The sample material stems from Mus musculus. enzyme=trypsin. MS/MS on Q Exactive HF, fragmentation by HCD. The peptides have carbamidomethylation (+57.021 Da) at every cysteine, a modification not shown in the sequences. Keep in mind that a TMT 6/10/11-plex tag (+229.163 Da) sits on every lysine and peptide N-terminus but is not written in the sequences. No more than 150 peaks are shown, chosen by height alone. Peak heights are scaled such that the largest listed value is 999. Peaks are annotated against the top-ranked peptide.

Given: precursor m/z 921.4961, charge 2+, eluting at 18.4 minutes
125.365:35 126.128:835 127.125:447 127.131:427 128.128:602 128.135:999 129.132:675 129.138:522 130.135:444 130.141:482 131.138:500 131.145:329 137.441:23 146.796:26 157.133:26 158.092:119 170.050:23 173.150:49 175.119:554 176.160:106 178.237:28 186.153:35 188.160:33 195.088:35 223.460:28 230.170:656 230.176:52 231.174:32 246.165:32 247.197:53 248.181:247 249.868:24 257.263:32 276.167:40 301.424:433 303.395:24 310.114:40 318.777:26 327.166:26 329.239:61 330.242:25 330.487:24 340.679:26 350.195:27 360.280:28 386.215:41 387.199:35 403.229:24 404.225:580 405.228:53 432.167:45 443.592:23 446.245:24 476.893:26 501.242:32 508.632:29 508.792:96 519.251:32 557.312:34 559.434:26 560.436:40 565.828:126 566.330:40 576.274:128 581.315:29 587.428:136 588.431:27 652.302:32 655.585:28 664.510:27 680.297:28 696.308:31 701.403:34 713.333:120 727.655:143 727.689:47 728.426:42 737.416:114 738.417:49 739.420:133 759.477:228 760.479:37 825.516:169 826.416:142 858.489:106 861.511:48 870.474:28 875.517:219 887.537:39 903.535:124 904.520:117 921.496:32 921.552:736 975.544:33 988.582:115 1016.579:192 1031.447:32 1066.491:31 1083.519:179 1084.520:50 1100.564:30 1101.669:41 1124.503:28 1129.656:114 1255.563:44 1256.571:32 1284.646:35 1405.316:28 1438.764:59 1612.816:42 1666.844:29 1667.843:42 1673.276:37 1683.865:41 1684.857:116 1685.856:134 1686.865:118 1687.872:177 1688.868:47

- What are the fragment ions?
    175.119 y1 +R
  276.167 y2 +T
  404.225 y3 +Q
  519.251 y4 +D
  576.274 y5 +G
  713.333 y6 +H
  826.416 y7 +L
  1083.519 y9 +QE
  1255.563 y11 +GD
  587.428 b1 +K
  759.477 b3 +GD
  887.537 b4 +Q
  1016.579 b5 +E
  1129.656 b6 +L
  1438.764 b9 +HGD
  158.092 y1-NH3
  386.215 y3-H2O
  387.199 y3-NH3
  501.242 y4-H2O
  696.308 y6-NH3
  1066.491 y9-NH3
  559.434 a1
  988.582 a5
  1101.669 a6
  921.496 precursor^2
  310.114 int(HGD)
  230.170 tag ion
  126.128 tag reporter
  127.125 tag reporter
  127.131 tag reporter
  128.128 tag reporter
  128.135 tag reporter
  129.132 tag reporter
  129.138 tag reporter
  130.135 tag reporter
  130.141 tag reporter
  131.138 tag reporter
  131.145 tag reporter
  231.174 tag ion 13C
  405.228 y3 13C
  588.431 b1 13C
  760.479 b3 13C
  1084.520 y9 13C
  1256.571 y11 13C

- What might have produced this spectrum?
  1. KGDQELHGDQTR, confident, 99%

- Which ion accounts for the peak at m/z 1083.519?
  Peak m/z 1083.519 -> y9: the last 9 residues (QELHGDQTR), charge 1+.

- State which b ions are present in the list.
  b1, b3, b4, b5, b6 and b9.

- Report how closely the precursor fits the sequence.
  The calculated value is m/z 921.4971, and the resulting error is -1.1 ppm.